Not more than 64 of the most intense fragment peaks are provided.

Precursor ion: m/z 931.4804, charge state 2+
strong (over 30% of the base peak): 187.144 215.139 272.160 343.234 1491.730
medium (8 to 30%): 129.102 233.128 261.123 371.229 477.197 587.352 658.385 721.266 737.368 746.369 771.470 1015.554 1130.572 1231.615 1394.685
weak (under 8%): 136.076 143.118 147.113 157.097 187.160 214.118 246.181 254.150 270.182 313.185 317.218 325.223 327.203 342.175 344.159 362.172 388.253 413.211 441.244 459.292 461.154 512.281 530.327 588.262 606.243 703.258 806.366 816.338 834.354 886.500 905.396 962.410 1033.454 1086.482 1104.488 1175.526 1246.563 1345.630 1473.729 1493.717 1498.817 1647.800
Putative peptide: TLGVPYTDEDIAGAAAAVK, very strong
Elemental formula: C82H132N20O29 | Precursor mass error: -0.4 ppm | Intensity explained: 88% | Bond coverage: 16 of 18 | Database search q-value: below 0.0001 | Measured neutral mass: 1860.946 Da | Order not shown by the fragments: T1-L2, D8-E9
Annotation:
129.102  y1-H2O
136.076  imm(Y)
147.113  y1
157.097  int. GV
187.144  a2
214.118  int. AAA
215.139  b2
233.128  int. PY-CO
246.181  y2
254.150  b3-H2O
261.123  int. PY
270.182  int. LGV
272.160  b3
313.185  int. IAGA
317.218  y3
343.234  a4
344.159  int. PYT-H2O
362.172  int. PYT
371.229  b4
388.253  y4
459.292  y5
461.154  int. TDED
477.197  int. PYTD
530.327  y6
587.352  y7
606.243  int. PYTDE
658.385  y8
721.266  int. PYTDED
737.368  y15-H2O++
746.369  y15++
771.470  y9
886.500  y10
1130.572  y12
1231.615  y13
1394.685  y14
1473.729  y15-H2O
1491.730  y15

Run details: The enzyme used for digestion was trypsin. These spectra were measured on Q Exactive.